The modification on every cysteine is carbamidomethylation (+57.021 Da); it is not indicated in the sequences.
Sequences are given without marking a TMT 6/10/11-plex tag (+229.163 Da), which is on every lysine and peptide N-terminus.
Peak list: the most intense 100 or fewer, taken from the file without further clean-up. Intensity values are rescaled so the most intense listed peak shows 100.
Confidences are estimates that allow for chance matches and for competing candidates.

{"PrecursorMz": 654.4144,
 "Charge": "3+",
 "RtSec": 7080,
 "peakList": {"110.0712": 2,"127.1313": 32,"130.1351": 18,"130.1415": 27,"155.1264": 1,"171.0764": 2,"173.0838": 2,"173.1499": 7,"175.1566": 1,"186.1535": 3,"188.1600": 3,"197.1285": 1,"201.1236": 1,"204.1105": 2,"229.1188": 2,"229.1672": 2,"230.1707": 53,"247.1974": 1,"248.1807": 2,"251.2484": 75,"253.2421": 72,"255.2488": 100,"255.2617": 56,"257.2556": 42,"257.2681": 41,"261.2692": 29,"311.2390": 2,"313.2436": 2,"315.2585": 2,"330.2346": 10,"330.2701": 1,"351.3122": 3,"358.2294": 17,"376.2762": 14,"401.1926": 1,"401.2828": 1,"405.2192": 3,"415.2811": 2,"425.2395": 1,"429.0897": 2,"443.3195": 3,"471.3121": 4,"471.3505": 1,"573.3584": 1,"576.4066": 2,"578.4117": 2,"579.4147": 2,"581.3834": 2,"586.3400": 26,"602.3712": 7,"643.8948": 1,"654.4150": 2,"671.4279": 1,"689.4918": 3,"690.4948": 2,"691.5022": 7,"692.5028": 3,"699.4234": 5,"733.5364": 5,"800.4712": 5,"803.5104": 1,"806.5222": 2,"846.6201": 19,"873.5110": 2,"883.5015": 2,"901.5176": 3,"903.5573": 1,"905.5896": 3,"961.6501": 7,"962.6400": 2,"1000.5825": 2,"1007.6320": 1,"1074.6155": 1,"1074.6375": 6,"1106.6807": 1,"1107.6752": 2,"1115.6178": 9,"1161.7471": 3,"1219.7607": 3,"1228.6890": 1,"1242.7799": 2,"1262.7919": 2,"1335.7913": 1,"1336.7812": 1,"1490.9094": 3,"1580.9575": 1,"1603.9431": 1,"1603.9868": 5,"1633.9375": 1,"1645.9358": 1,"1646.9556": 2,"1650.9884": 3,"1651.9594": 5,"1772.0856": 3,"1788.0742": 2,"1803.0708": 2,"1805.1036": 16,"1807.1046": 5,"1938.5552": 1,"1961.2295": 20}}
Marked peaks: 376.2762 (y1 +K), 733.5364 (y2 +K), 846.6201 (y3 +L), 961.6501 (y4 +D), 1161.7471 (y6 +TV), 581.3834 (y6^2+), 1262.7919 (y7 +T), 1490.9094 (y9 +DL), 1603.9868 (y10 +L), 358.2294 (b1 +Q), 471.3121 (b2 +L), 586.3400 (b3 +D), 699.4234 (b4 +L), 800.4712 (b5 +T), 901.5176 (b6 +T), 1000.5825 (b7 +V), 1115.6178 (b8 +D), 1228.6890 (b9 +L), 883.5015 (b6-18), 330.2346 (a1), 443.3195 (a2), 671.4279 (a4), 654.4150 (precursor^3+), 1961.2295 (precursor), 230.1707 (cleaved tag), 127.1313 (tag reporter), 130.1351 (tag reporter), 130.1415 (tag reporter)
Putative peptide: QLDLTTVDLKK (high)
Mods: only the fixed ones | Chemical formula: C80[13C]12H160N17[15N]3O25 | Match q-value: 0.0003 | Observed mass: 1960.221 Da | Stretches of unproven order: none

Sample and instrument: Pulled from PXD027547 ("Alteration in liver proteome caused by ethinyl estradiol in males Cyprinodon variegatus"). The sample originates from Cyprinodon variegatus. Conditions of this sample: run type: fraction series; material: liver; sex: male; TMT mix: 5 ethinyl estradiol 100 ng/L pools and 5 solvent control (DMSO) pools; time: 7 days exposure. Protease for the digest: trypsin. Analysis was carried out on LTQ Orbitrap Elite.